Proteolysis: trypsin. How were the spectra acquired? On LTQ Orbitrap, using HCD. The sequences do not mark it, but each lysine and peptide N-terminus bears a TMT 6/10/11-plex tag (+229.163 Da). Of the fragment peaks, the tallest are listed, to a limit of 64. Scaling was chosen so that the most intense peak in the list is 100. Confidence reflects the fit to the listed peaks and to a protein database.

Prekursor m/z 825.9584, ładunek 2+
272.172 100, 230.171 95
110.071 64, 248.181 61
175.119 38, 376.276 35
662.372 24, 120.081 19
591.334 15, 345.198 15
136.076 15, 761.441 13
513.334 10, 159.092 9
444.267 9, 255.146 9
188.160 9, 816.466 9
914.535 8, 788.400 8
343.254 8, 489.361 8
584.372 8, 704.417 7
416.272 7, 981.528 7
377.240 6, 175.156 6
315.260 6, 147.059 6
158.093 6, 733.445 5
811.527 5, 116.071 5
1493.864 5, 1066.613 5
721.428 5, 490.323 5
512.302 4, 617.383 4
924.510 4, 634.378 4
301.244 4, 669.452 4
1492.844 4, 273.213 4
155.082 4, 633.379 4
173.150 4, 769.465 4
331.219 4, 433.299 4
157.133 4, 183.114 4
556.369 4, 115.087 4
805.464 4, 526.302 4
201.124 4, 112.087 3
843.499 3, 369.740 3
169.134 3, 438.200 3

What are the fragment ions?
112.087 → R-NH3 immonium
120.081 → F immonium
136.076 → Y immonium
158.093 → y1-NH3
175.119 → y1
230.171 → cleaved tag
255.146 → y2-NH3
272.172 → y2
345.198 → b1
416.272 → a2
444.267 → b2
591.334 → b3
634.378 → a4
662.372 → b4
733.445 → a5
761.441 → b5
924.510 → b6
981.528 → b7

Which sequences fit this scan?
DVFAVYGIAVDPR
Chance of being right: 0.99

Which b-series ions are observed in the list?
b1, b2, b3, b4, b5, b6 and b7.

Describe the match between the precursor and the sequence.
A theoretical m/z of 825.9563 puts the error at +2.6 ppm.